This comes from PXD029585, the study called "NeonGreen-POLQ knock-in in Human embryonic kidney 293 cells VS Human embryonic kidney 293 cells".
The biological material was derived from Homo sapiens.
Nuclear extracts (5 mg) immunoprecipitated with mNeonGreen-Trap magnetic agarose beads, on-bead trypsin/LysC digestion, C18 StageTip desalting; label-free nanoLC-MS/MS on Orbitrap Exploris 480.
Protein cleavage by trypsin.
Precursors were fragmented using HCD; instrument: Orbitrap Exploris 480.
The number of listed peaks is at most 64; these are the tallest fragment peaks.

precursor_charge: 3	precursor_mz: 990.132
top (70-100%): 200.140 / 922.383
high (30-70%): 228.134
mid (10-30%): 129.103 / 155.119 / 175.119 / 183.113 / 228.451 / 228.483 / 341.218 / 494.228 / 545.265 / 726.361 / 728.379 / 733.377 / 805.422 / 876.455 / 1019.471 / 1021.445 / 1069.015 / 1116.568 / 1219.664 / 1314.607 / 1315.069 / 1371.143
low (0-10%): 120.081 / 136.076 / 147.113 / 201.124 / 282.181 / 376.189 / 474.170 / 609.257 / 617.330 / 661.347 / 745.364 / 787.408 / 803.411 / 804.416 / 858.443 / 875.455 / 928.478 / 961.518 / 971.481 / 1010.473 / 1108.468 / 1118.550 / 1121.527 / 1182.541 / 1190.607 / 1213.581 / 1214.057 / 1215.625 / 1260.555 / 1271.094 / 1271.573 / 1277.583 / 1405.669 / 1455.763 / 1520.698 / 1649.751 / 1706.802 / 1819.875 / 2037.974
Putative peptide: NLLSDCSVVSTSLEDKQQVPSEDSMEK
Certainty: 99%
Mods: none
Elemental formula: C121H202N32O50S2
Matched intensity: 55%
Bond coverage: 16 of 26
From protein: Kinesin-like protein KIF20A (KIF20A, O95235)
Protein positions: 38-64
Protein's organism: Homo sapiens
Observed mass: 2967.374 Da
Order not fixed by the main ion series: N1-L2, D5-S7, S10-L13, P20-E22, S24-E26
Peak assignments: 129.103 (y1-18), 147.113 (y1), 183.113 (internal LS-18), 200.140 (a2), 201.124 (internal LS), 228.134 (b2), 341.218 (b3), 494.228 (y4), 609.257 (y5), 922.383 (y8), 1010.473 (y18-18(2+)), 1019.471 (y18(2+)), 1021.445 (y9), 1069.015 (y19(2+)), 1118.550 (y20(2+)), 1260.555 (y11-17), 1271.094 (y23(2+)), 1277.583 (y11), 1314.607 (y24(2+)), 1371.143 (y25(2+)), 1405.669 (y12), 1520.698 (y13), 1649.751 (y14), 1819.875 (b17)